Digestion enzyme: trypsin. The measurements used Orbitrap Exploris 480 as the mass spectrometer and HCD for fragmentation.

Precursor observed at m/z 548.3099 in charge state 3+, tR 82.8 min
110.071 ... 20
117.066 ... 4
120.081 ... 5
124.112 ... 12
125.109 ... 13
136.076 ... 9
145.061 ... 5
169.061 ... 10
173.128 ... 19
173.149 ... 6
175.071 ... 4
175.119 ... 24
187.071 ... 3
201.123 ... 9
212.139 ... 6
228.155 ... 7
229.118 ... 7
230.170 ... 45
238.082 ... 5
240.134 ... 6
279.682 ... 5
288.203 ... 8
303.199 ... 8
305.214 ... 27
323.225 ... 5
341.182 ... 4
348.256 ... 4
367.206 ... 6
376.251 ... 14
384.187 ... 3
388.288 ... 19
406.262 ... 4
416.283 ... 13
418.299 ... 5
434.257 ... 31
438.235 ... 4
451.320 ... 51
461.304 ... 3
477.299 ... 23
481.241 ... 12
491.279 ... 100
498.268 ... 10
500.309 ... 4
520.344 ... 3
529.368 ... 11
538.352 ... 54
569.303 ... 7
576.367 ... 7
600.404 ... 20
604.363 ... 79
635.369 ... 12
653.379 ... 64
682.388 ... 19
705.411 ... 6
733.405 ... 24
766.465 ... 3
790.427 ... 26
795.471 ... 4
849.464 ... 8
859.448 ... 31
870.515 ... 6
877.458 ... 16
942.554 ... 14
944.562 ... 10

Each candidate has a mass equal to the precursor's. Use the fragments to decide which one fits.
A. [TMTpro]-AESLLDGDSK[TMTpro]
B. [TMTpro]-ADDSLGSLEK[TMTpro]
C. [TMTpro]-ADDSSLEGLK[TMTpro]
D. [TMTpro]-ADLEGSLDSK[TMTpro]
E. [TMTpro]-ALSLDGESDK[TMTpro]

D.

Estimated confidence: almost certain, 99%
Peak assignments:
| m/z | ion |
|---|---|
| 491.28 | b2 |
| 604.36 | b3 |
| 653.38 | y3 |
| 538.35 | y2 |
| 451.32 | y1 |
| 859.45 | b6-H2O |
| 305.21 | intact tag |
| 790.43 | b5 |
| 733.41 | b4 |
| 173.13 | internal-SL-CO |
| 877.46 | b6 |
| 376.25 | b1 |
| 635.37 | y3-H2O |
| 169.06 | internal-EG-H2O |
| 201.12 | internal-SL |
| 849.46 | a6 |
| 229.12 | internal-DL |
| 576.37 | a3 |
| 705.41 | a4 |
| 145.06 | internal-GS |
| 117.07 | internal-GS-CO |
| 348.26 | a1 |
| 766.47 | y4 |
| 187.07 | internal-EG |
| 520.34 | y2-H2O |